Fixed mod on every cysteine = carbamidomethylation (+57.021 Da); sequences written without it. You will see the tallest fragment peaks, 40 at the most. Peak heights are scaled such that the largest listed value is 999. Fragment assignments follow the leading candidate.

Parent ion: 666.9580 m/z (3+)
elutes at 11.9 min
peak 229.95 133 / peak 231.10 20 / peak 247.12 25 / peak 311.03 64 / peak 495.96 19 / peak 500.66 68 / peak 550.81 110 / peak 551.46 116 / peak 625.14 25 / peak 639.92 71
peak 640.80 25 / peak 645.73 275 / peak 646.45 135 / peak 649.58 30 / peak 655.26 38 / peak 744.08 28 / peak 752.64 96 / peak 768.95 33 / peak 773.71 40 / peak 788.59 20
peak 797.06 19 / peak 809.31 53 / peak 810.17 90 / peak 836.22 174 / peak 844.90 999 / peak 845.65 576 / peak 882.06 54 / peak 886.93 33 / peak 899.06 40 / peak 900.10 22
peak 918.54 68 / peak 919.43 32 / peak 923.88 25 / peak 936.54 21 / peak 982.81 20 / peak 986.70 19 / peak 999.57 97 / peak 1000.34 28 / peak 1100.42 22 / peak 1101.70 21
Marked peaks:
- y(9), 999.57
- y(10) +T, 1100.42
- y(10)++, 550.81
- y(13)++ +CNE, 752.64
- y(14)++ +N, 809.31
- y(15)++ +A, 844.90
- b(2) +YM(ox), 311.03
- y(15)-H2O++, 836.22
Peptide: YM(ox)ANCNETPEKPETNGK, probability 0.99
PTMs: oxidation on M2; Formula: C81H127N23O32S2; Share of listed intensity explained: 43%; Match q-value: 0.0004; Species: Anaerotignum neopropionicum; Neutral mass: 1997.852 Da

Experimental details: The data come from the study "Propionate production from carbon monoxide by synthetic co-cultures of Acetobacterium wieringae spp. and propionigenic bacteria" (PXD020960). The study covers Acetobacterium wieringae and Anaerotignum neopropionicum DSM 3847. Sample conditions: strain: Acetobacterium wieringae strain JM + Anaerotignum neopropionicum DSM 3847; material: cell pellet; treatment: carbon monoxide with 20 mM acetate; medium: basal medium with 1 mM formate, 0.1 g/L yeast extract, 20 mM acetate, CO/N2/CO2 (50:30:20) headspace; time: day 15; extract: SDS lysate, in-gel trypsin digest; fraction: gel slice 1. Peptides were produced with trypsin as the protease. MS2 spectra: CID, acquired on LTQ Orbitrap. Expect fragment mass errors of up to 0.5 m/z.